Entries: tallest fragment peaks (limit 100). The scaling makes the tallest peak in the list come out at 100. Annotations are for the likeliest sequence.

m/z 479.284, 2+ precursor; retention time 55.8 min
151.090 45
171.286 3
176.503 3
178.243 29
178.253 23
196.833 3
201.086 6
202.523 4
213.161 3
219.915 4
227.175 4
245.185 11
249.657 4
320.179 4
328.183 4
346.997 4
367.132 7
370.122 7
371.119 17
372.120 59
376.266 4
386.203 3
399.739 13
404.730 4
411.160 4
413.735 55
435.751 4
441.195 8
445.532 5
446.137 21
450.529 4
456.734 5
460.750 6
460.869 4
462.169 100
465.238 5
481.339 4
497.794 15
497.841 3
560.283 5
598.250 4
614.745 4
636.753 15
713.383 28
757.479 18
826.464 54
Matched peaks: 413.735: b8^2+, 826.464: b8, 713.383: b7, 757.479: y7, 245.185: y2, 201.086: b2, 404.730: b8-H2O^2+, 227.175: y2-H2O, 328.183: internal DVL, 386.203: b4
Putative peptide: AEGKDVLLL (0.98)
Mods: none | Elemental formula: C43H76N10O14 | Calculated mass: 956.5542 Da | Backbone bonds with an ion: 4 of 8 | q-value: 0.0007

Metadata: This sample is of Homo sapiens origin. Sample details: material: CD34-enriched hematopoietic progenitor cells from mobilized blood; clinical group: benign (no hematological malignancy); extract: HLA class I peptides (W6/32 immunoaffinity); method: nano-LC-MS/MS, Orbitrap Fusion Lumos, CID, positive. A protease was not used on the sample before the peptides were measured. The spectra were recorded with CID fragmentation.